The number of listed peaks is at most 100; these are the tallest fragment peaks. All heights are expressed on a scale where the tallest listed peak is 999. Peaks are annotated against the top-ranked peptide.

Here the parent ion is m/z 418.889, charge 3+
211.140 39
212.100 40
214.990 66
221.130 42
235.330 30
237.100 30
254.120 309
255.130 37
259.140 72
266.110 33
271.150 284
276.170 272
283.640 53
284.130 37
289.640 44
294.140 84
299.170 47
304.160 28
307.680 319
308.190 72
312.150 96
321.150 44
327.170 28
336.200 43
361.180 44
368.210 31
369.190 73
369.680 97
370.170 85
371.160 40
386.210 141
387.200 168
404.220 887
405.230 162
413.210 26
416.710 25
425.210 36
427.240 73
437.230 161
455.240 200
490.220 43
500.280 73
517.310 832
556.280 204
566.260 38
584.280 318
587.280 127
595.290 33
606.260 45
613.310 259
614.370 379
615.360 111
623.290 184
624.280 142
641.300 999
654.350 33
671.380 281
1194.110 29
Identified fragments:
| m/z | ion |
|---|---|
| 276.170 | y2 +TR |
| 404.220 | y3 +Q |
| 517.310 | y4 +L |
| 614.370 | y5 +P |
| 307.680 | y5^2 |
| 671.380 | y6 +G |
| 336.200 | y6^2 |
| 271.150 | b2 +NR |
| 368.210 | b3 +P |
| 455.240 | b4 +S |
| 584.280 | b5 +E |
| 641.300 | b6 +G |
| 321.150 | b6^2 |
| 369.680 | b7^2 +P |
| 259.140 | y2-NH3 |
| 386.210 | y3-H2O |
| 387.200 | y3-NH3 |
| 500.280 | y4-NH3 |
| 299.170 | y5-NH3^2 |
| 654.350 | y6-NH3 |
| 254.120 | b2-NH3 |
| 437.230 | b4-H2O |
| 566.260 | b5-H2O |
| 283.640 | b5-H2O^2 |
| 284.130 | b5-NH3^2 |
| 623.290 | b6-H2O |
| 624.280 | b6-NH3 |
| 312.150 | b6-H2O^2 |
| 427.240 | a4 |
| 556.280 | a5 |
| 613.310 | a6 |
| 413.210 | precursor-NH3^3 |
Proposed peptides:
1. NRPSEGPLQTR | very strong, 99%
Molecular formula: C51H87N19O18; Theoretical neutral mass: 1253.6476 Da; Matched intensity: 83%; Backbone bonds with an ion: 8 of 10; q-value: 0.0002; Protein's organism: Rattus norvegicus; Termini: one end was not made by the enzyme; Order not shown by the fragments: N1-R2, T10-R11

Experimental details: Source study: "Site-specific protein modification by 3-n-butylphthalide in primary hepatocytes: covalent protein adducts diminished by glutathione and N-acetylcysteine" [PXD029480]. The biological source of the sample is Rattus norvegicus. The study compares the hepatotoxicity of 3-n-butylphthalide and its major metabolites in primary human and rat hepatocytes, and maps covalent protein adducts formed by the reactive metabolite 3-OH-NBP. It also tests whether glutathione or N-acetylcysteine reduces these adducts. The single deposited run appears to be a control sample from rat hepatocytes. Enzyme used for proteolysis: trypsin. Acquisition instrument: Q Exactive HF-X.